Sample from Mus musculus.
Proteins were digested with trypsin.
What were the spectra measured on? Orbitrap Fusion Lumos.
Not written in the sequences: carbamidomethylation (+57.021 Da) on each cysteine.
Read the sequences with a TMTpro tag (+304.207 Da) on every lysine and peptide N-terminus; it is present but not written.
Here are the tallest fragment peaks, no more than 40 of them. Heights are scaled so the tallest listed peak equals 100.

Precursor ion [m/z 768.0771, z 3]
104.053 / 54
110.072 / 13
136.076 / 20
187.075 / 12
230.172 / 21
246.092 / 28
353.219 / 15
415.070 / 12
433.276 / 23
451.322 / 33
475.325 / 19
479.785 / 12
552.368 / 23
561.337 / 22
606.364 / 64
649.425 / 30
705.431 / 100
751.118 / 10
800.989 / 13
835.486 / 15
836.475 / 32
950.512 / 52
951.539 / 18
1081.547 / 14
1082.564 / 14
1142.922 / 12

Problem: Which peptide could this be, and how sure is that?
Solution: GLMVMNMISDAEGPTK 99%

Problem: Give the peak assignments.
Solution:
mz,ion
451.322,y1 +K
552.368,y2 +T
649.425,y3 +P
835.486,y5 +EG
475.325,b2 +GL
606.364,b3 +M
705.431,b4 +V
836.475,b5 +M
950.512,b6 +N
1081.547,b7 +M
246.092,MN internal
104.053,M immonium

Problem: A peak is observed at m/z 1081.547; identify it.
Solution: m/z 1081.547 is assigned as b7, that is, the first 7 residues (GLMVMNM), charge 1+.

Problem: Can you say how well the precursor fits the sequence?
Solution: From the calculated m/z, 768.0749, an error of +2.9 ppm follows.

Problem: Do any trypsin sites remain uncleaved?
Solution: None present.

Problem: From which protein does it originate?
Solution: MTOR-associated protein MEAK7 (Meak7, Q8K0P3), residues 105 to 120.